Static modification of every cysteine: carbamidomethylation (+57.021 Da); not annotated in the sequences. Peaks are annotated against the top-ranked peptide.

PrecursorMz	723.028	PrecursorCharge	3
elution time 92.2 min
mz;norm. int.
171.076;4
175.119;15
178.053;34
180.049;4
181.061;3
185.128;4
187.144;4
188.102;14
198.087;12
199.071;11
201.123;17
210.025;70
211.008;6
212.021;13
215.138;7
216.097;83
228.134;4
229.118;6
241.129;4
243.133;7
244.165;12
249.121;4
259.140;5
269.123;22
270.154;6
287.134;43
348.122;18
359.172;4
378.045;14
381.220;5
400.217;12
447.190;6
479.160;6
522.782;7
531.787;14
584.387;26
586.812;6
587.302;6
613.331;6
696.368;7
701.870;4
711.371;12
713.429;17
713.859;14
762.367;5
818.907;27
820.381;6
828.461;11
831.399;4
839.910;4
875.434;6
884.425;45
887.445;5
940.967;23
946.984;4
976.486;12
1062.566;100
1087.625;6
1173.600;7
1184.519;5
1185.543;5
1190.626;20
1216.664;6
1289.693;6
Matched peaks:
y5 584.387
y6 713.429
y7 828.461
y9 1062.566
y9++ 531.787
y10 1190.626
y11 1289.693
y14++ 818.907
y15++ 884.425
y16++ 940.967
y17++ 976.486
b2 216.097
b3 287.134
b4 400.217
y9-H2O++ 522.782
y10-NH3 1173.600
y10-H2O++ 586.812
y10-NH3++ 587.302
y12-H2O++ 701.870
b2-H2O 198.087
b2-NH3 199.071
b3-H2O 269.123
a2 188.102
a3 259.140
int(AI) 185.128
int(VQ) 228.134
int(MSE) 348.122
int(MVQ) 359.172
int(SEMV) 447.190
int(MSEM) 479.160
Best match: NTAIMSEMVQPHDEPAIRK
Posterior probability: 0.99
Mods: none
Molecular formula: C91H151N27O30S2
From protein: Nucleosome assembly protein NAP-1 (Nap1, Q24150)
Protein positions: 156-174
Protein's organism: Drosophila melanogaster
Order not shown by the fragments: N1-T2, S6-M8, P11-H12, P15-K19

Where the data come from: Origin (species): Drosophila melanogaster. Sample details: material: whole larvae lysate; extract: anti-Myc immunoprecipitation. Cleavage enzyme: trypsin. Instrument | Q Exactive.